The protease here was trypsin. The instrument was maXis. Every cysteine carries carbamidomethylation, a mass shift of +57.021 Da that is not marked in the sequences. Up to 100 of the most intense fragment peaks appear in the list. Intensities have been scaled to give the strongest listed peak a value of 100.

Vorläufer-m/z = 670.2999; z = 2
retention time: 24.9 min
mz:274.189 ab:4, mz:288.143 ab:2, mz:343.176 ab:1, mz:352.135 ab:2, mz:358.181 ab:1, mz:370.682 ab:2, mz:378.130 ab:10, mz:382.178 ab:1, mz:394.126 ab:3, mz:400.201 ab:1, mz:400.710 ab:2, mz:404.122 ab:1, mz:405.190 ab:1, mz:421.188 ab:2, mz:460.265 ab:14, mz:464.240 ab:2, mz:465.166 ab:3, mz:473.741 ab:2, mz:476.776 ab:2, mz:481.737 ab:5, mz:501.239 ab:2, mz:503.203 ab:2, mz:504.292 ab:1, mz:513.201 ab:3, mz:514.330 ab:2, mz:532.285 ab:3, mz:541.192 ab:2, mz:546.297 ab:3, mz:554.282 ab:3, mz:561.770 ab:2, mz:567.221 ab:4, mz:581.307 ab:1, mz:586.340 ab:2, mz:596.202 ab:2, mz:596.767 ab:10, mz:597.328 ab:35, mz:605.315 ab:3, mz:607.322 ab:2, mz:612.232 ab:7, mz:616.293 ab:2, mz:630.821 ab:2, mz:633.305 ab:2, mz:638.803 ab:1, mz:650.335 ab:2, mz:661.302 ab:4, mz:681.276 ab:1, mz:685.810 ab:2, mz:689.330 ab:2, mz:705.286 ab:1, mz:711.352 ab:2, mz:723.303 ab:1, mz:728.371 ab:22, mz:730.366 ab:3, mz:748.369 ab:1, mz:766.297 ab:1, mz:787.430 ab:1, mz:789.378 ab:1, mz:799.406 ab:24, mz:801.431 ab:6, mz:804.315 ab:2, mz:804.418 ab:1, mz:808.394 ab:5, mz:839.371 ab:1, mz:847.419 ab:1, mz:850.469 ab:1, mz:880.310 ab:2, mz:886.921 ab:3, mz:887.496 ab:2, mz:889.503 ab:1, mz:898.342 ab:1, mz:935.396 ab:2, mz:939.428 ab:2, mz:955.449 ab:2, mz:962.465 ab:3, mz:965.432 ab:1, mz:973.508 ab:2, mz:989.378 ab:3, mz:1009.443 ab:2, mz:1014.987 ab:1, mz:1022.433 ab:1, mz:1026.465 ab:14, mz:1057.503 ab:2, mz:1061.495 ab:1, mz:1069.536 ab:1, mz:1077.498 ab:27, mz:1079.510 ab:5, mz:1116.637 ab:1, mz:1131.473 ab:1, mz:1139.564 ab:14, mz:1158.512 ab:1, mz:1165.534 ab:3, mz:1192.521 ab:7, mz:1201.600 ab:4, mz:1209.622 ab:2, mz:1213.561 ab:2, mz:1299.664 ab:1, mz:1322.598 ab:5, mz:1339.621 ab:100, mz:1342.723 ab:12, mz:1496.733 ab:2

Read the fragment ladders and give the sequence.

The neutral mass is 1338.585 Da for the 2+ precursor at m/z 670.2999.

y series | from C-terminus | start H2O + H+ (19.018):
y2 274.189: +255.171 = possibly R + V (order not shown)
y3 460.265: +186.076 = W
y4 597.328: +137.063 = H
y5 728.371: +131.043 = M
y6 799.406: +71.035 = A
y7 962.465: +163.059 = Y
y8 1077.498: +115.033 = D
y9 1192.521: +115.023 = D
Subtract the last y ion from the whole peptide (MH+): 147.07 = F

b ladder as read from the N-terminus, with a proton (1.007) as the base:
b? 378.130: +377.123 = a gap, left open
b? 541.192: +163.062 = Y
b? 612.232: +71.040 = A

Result: FDDYAMHW[gap 255.171], incomplete where a mass is shown.

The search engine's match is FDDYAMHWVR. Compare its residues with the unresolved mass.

255.171: VR, 255.170 by calculation
The peptide's calculated mass is 1338.582 Da.

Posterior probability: 0.99
Labelled peaks:
y2	274.189
y3	460.265
y4	597.328
y5	728.371
y6	799.406
y6²⁺	400.201
y7	962.465
y7²⁺	481.737
y8	1077.498
y9	1192.521
y9²⁺	596.767
b3	378.130
b4	541.192
b5	612.232
y5-NH3	711.352
a4	513.201
p-H2O²⁺	661.302
int. DDY	394.126
int. DDYA	465.166